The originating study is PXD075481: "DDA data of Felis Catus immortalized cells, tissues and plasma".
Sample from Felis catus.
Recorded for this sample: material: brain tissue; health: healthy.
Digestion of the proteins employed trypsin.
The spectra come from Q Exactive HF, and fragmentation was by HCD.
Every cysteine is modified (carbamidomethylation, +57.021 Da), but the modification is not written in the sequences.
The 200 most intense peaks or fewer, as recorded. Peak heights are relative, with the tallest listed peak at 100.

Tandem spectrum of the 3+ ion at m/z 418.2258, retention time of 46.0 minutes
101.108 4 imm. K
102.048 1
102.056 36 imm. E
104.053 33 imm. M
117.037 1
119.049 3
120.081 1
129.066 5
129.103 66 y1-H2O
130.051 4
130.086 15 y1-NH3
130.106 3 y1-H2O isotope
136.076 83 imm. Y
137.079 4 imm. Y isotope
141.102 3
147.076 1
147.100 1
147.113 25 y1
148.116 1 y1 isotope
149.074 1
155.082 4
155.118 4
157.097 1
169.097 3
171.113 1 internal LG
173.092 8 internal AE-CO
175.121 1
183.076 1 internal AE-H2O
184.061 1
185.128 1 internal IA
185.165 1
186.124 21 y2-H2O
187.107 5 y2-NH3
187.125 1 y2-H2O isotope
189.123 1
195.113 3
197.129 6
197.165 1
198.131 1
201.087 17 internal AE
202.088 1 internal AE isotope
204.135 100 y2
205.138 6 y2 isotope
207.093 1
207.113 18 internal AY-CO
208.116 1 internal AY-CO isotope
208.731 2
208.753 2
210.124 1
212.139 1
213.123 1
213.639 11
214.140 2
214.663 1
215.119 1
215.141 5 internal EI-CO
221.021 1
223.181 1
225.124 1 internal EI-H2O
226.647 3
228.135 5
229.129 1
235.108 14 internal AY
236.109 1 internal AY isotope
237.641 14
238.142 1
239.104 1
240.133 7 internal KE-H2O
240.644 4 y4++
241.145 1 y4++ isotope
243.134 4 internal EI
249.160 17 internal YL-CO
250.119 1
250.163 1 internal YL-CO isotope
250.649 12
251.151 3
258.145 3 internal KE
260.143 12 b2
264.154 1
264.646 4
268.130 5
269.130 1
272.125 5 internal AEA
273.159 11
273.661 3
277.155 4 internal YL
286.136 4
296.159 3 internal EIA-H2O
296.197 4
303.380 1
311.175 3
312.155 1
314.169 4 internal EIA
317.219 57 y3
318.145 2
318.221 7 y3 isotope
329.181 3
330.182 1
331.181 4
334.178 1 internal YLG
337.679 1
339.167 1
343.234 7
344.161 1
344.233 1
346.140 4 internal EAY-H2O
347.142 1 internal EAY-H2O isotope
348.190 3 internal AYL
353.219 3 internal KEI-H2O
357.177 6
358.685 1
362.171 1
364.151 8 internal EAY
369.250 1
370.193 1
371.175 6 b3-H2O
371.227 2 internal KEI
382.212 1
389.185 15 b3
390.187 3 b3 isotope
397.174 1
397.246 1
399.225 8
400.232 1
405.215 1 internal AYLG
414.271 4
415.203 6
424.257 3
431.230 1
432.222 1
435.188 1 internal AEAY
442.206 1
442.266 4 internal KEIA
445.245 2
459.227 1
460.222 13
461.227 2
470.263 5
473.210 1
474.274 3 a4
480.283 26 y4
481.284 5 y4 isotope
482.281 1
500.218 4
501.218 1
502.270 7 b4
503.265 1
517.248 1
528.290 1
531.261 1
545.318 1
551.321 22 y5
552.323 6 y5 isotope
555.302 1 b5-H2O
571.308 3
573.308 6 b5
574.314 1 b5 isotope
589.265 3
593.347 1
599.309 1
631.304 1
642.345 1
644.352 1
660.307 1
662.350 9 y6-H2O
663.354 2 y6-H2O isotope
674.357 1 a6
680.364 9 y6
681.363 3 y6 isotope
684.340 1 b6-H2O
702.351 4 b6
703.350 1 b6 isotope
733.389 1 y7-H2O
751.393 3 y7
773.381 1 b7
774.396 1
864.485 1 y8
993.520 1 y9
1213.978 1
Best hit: MKEIAEAYLGK, confident
Formula: C56H93N13O17S | Theoretical neutral mass: 1251.6533 Da | Mass error: +1.8 ppm | Bond coverage: 9 of 10 | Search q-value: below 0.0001 | Source protein: Heat shock protein family A (Hsp70) member 8 (HSPA8, A0ABI7YYV4) | Stretches of unproven order: M1-K2